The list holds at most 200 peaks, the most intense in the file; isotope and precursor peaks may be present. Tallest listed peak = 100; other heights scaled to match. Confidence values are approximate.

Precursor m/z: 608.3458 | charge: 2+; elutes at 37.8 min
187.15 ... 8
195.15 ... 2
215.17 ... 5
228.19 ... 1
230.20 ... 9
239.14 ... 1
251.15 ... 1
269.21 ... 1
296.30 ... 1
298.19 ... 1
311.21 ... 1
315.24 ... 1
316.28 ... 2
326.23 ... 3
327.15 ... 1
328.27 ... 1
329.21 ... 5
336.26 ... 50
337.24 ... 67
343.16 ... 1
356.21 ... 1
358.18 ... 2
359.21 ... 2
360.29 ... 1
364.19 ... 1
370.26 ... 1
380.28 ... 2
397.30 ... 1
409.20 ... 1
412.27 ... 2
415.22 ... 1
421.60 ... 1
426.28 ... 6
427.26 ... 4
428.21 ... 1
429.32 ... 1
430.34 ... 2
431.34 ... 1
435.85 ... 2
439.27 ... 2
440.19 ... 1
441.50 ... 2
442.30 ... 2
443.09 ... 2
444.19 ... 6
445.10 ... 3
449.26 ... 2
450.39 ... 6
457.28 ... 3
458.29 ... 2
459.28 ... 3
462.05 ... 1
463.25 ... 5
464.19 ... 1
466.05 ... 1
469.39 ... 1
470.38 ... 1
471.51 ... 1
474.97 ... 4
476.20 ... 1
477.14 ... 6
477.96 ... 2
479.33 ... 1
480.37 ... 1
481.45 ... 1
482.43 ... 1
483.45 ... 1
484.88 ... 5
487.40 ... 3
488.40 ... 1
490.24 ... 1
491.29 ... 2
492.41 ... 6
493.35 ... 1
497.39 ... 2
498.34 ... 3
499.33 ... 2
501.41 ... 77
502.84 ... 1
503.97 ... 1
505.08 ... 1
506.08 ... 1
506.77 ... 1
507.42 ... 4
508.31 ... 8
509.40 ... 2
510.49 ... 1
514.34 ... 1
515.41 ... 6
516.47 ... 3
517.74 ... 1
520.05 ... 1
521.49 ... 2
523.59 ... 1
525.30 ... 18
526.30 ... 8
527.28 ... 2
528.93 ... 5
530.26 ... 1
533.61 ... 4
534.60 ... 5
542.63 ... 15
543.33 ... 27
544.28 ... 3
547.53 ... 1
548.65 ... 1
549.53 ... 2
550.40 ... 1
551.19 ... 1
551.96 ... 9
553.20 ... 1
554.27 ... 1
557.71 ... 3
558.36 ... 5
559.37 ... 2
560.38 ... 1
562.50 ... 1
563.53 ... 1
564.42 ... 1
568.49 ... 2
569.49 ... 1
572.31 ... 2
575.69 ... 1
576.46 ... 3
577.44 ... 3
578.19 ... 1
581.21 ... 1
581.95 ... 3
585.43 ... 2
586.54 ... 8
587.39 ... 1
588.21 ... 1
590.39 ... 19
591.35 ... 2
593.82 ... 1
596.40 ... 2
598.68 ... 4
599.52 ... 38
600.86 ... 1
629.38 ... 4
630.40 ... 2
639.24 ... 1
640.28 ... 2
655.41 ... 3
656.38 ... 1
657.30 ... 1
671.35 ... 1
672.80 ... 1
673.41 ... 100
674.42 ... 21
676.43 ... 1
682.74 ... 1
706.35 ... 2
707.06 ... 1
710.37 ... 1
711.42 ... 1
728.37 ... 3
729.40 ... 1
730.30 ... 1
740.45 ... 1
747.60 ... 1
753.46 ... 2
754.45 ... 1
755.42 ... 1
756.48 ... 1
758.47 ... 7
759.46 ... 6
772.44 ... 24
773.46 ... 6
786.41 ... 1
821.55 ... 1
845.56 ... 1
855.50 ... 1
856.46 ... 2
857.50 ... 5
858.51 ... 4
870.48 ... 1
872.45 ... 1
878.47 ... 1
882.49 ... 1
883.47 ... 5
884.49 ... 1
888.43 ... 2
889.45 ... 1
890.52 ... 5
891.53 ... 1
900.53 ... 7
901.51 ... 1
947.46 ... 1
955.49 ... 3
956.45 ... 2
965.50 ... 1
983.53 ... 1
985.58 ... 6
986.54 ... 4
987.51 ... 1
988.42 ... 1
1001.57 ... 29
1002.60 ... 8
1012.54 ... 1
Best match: TITQVPIHGHL - 99%
PTMs: none
Share of listed intensity explained: 53%
Precursor neutral mass: 1214.677 Da
Order not fixed by the main ion series: T1-I2, P6-I7, G9-L11
Labelled peaks:
* 326.23 = y3
* 463.25 = y4
* 673.41 = y6
* 337.24 = y6²⁺
* 772.44 = y7
* 900.53 = y8
* 1001.57 = y9
* 501.41 = y9²⁺
* 215.17 = b2
* 316.28 = b3
* 444.19 = b4
* 543.33 = b5
* 890.52 = b8
* 655.41 = y6-H2O
* 883.47 = y8-NH3
* 426.28 = b4-H2O
* 525.30 = b5-H2O
* 187.15 = a2
* 599.52 = precursor-H2O²⁺
* 464.19 = y4 isotope
* 544.28 = b5 isotope
* 656.38 = y6-H2O isotope
* 674.42 = y6 isotope
* 773.46 = y7 isotope
* 884.49 = y8-NH3 isotope
* 891.53 = b8 isotope
* 901.51 = y8 isotope
* 1002.60 = y9 isotope

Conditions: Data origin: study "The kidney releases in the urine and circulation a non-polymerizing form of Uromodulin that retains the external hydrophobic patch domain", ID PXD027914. The material is from Homo sapiens. Experimental condition: method: Orbitrap Fusion Lumos, chymotrypsin digest, CID. Protein digestion was performed with chymotrypsin. Fragmentation type: CID. Expect fragment mass errors of up to 0.5 m/z.